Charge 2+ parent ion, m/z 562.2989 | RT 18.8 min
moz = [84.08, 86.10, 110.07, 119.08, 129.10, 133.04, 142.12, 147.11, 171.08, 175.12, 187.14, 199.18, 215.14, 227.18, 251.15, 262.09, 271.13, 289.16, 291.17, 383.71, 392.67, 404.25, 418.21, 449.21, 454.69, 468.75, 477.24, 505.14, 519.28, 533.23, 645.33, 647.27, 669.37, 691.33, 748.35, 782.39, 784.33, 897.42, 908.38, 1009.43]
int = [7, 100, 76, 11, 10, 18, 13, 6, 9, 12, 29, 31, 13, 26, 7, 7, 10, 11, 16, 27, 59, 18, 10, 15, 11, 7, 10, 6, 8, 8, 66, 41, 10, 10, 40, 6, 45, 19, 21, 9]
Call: LLIHNDENR (75%)
Observed mass: 1122.583 Da
Ions assigned: 175.12 -> y1 | 289.16 -> y2 | 418.21 -> y3 | 533.23 -> y4 | 647.27 -> y5 | 784.33 -> y6 | 392.67 -> y6++ | 897.42 -> y7 | 449.21 -> y7++ | 227.18 -> b2 | 199.18 -> a2 | 251.15 -> internal IH | 86.10 -> immonium L/I | 110.07 -> immonium H

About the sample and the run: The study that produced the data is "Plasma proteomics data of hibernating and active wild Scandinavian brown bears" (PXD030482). This one is from Ursus arctos arctos. Plasma proteomics of wild subadult Scandinavian brown bears sampled during hibernation (winter) and in the active state (summer). Paired winter and summer samples from the same bears allow identification of proteins linked to hibernation physiology. Sample conditions: material: blood plasma (EDTA); extract: 50K MWCO filter permeate. Protease used: trypsin. Setup: Q Exactive HF, HCD.